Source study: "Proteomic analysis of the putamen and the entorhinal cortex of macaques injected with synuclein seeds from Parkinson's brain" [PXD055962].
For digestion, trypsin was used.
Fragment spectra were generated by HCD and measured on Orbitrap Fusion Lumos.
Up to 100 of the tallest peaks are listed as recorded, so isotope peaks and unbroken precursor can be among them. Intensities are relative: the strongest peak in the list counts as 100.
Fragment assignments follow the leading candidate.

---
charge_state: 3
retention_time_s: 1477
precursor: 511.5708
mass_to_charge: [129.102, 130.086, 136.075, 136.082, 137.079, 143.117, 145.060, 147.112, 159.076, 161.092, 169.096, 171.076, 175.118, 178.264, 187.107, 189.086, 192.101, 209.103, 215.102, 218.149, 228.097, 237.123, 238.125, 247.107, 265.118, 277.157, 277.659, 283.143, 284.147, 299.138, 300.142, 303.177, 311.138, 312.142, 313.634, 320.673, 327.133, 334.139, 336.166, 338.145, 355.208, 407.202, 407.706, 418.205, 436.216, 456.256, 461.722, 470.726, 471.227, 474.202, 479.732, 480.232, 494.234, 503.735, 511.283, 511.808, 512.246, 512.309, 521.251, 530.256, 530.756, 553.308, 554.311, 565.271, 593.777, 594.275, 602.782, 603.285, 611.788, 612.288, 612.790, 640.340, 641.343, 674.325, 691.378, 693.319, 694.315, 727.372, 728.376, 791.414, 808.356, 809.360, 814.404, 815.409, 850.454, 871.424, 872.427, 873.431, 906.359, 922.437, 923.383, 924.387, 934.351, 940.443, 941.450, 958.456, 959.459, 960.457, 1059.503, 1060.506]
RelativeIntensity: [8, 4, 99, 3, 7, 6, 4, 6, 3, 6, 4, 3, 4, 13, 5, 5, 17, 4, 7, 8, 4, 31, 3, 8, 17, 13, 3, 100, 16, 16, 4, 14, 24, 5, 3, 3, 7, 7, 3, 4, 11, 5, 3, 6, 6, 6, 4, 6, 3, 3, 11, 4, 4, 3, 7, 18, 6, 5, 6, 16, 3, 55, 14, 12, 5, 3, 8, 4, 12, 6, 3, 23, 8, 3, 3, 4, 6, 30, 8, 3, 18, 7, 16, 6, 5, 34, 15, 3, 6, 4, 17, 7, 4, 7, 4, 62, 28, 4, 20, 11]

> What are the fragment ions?
147.112 y1 | 218.149 y2 | 355.208 y3 | 456.256 y4 | 553.308 y5 | 277.157 y5^2 | 640.340 y6 | 320.673 y6^2 | 727.372 y7 | 814.404 y8 | 871.424 y9 | 436.216 y9^2 | 958.456 y10 | 479.732 y10^2 | 1059.503 y11 | 530.256 y11^2 | 611.788 y12^2 | 693.319 y13^2 | 311.138 b2 | 474.202 b3 | 129.102 y1-H2O | 130.086 y1-NH3 | 940.443 y10-H2O | 470.726 y10-H2O^2 | 521.251 y11-H2O^2 | 602.782 y12-H2O^2 | 283.143 a2 | 145.060 SG internal | 161.092 TS-CO internal | 171.076 TS-H2O internal | 189.086 TS internal | 209.103 HA internal | 237.123 YT-CO internal | 247.107 YT-H2O internal | 265.118 YT internal | 299.138 YY-CO internal | 327.133 YY internal | 336.166 PTH internal | 407.202 PTHA internal | 136.075 imm(Y) | 137.079 imm(Y) isotope | 238.125 YT-CO internal isotope | 277.659 y5^2 isotope | 284.147 a2 isotope | 300.142 YY-CO internal isotope | 312.142 b2 isotope | 471.227 y10-H2O^2 isotope | 480.232 y10^2 isotope | 530.756 y11^2 isotope | 554.311 y5 isotope | 603.285 y12-H2O^2 isotope | 612.288 y12^2 isotope | 612.790 y12^2 2nd isotope | 641.343 y6 isotope | 728.376 y7 isotope | 815.409 y8 isotope | 872.427 y9 isotope | 873.431 y9 2nd isotope | 941.450 y10-H2O isotope | 959.459 y10 isotope | 960.457 y10 2nd isotope | 1060.506 y11 isotope

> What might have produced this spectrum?
FYYTSGSSSPTHAK
Assignment confidence: secure, 99%
Further peaks fit a co-eluting peptide: VDNEFDQR (2+, m/z 511.73): 175.118 y1 | 215.102 b2 | 303.177 y2 | 418.205 y3 | 565.271 y4 | 694.315 y5 | 808.356 y6 | 923.383 y7